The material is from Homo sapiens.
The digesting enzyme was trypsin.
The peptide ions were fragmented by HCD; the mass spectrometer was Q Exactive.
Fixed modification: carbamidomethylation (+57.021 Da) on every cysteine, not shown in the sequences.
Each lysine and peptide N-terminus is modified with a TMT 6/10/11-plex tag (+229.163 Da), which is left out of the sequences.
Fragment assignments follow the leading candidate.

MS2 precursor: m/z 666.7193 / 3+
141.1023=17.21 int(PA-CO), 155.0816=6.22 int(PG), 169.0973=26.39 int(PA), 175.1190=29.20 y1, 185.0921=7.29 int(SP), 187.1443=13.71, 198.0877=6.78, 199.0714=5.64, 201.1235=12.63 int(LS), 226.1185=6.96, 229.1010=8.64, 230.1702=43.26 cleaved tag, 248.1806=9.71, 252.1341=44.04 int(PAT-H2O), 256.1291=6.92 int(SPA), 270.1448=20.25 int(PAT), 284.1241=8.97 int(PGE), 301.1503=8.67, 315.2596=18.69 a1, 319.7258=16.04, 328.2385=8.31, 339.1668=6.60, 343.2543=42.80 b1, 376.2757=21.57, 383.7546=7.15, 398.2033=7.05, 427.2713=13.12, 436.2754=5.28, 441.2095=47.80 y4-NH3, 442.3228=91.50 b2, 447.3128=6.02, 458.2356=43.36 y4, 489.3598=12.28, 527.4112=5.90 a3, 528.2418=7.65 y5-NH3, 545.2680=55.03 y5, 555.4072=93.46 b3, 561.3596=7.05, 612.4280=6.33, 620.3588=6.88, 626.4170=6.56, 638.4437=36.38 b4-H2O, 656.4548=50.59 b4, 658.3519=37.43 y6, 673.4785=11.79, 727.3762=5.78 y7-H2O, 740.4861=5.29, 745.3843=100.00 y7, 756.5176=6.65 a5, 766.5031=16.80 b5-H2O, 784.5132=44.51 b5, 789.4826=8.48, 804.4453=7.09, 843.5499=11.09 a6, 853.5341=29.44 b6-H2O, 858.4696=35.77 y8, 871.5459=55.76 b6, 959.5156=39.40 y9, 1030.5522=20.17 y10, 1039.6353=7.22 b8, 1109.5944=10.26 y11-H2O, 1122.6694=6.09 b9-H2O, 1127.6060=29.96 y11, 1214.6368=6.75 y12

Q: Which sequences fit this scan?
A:
1. IVLTQSPATLSLSPGER (almost certain)

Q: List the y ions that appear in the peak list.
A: y1, y4, y5, y6, y7, y8, y9, y10, y11 and y12.

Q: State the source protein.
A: Immunoglobulin kappa variable 3D-11 (IGKV3D-11, A0A0A0MRZ8), residues 22 to 38; number of other genes with the same peptide: 2.

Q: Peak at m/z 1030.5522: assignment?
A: Peak m/z 1030.5522 -> y10: the last 10 residues (ATLSLSPGER), charge 1+.

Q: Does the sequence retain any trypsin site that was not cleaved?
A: None.